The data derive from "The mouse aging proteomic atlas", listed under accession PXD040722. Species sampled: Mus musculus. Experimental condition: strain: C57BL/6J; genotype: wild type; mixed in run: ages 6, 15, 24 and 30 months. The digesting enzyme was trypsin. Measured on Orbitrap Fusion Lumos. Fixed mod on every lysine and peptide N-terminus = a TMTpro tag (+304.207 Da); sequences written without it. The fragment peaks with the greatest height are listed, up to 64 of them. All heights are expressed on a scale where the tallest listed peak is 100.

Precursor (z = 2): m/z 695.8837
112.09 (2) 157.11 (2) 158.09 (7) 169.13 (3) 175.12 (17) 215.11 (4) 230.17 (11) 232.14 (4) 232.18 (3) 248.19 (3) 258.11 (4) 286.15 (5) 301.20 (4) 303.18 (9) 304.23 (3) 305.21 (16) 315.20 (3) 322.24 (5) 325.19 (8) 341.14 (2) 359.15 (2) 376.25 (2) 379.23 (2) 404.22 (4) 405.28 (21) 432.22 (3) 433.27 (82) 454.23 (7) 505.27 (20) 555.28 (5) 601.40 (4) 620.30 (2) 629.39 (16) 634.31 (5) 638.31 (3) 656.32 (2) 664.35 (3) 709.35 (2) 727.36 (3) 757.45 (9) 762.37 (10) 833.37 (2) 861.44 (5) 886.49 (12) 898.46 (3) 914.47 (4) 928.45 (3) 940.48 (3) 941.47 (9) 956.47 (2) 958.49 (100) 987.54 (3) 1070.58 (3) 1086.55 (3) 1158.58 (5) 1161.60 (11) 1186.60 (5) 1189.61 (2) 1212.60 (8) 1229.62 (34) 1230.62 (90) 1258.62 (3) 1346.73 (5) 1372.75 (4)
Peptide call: QPVQETTAGR (prob. 0.99)
Calculated mass: 1389.7537 Da | Mass error: -0.6 ppm | Matched intensity: 62% | Cleavages seen: 9 of 9 | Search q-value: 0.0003 | From protein: Vascular endothelial growth factor receptor 1 (Flt1, P35969) | Stretches of unproven order: none
Peak assignments: imm R-NH3 (112.09) | y(1)-H2O (157.11) | y(1)-NH3 (158.09) | y(1) (175.12) | y(2)-NH3 (215.11) | y(2) (232.14) | internal-QE (258.11) | y(3)-NH3 (286.15) | y(3) (303.18) | cleaved tag (305.21) | internal-PVQ (325.19) | internal-QET-H2O (341.14) | internal-QET (359.15) | y(4) (404.22) | a(1) (405.28) | b(1) (433.27) | internal-PVQE (454.23) | y(5) (505.27) | internal-PVQET (555.28) | a(3) (601.40) | b(3) (629.39) | y(6) (634.31) | internal-PVQETT (656.32) | b(4) (757.45) | y(7) (762.37) | y(8) (861.44) | b(5) (886.49) | y(9)-H2O (940.48) | y(9)-NH3 (941.47) | y(9) (958.49) | b(6) (987.54) | b(7)-H2O (1070.58)